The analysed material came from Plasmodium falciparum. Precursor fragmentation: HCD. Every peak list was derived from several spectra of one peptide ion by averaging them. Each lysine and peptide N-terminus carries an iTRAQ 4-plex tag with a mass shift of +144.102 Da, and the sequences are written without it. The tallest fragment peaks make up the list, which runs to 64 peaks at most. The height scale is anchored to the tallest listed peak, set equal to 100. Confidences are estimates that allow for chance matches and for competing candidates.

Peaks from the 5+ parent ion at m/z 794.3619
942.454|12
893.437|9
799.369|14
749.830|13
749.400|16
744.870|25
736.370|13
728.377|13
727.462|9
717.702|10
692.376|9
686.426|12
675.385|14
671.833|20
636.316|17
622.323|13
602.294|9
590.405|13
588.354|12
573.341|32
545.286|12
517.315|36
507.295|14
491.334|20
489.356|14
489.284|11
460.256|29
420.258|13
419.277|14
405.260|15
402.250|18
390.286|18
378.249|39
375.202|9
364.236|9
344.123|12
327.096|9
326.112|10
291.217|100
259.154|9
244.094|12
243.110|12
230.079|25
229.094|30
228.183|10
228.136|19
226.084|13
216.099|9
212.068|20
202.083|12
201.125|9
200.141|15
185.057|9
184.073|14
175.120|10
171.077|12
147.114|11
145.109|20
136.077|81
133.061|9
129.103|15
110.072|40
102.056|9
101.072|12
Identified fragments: y1 = 291.217, y2 = 378.249, y3 = 507.295, y4 = 622.323, y5 = 736.370, y12²⁺ = 799.369, b2 = 375.202, b4 = 636.316, b5 = 749.400, b10²⁺ = 671.833, b11²⁺ = 728.377, b14²⁺ = 893.437, y3-H2O = 489.284, int NDN = 344.123, imm(Q) = 101.072, imm(E) = 102.056, imm(H) = 110.072, imm(Y) = 136.077, tag ion = 145.109
Interpretation: TEFNLVNNHEINTDQNDNNQVYDNQNNDESK
Est. probability: 0.90
Alternative assignments: none
Backbone bonds with an ion: 12 of 30 | Order not fixed by the main ion series: T1-E2, F3-N4, V6-E10, N12-D14, Q15-N19, Q20-N26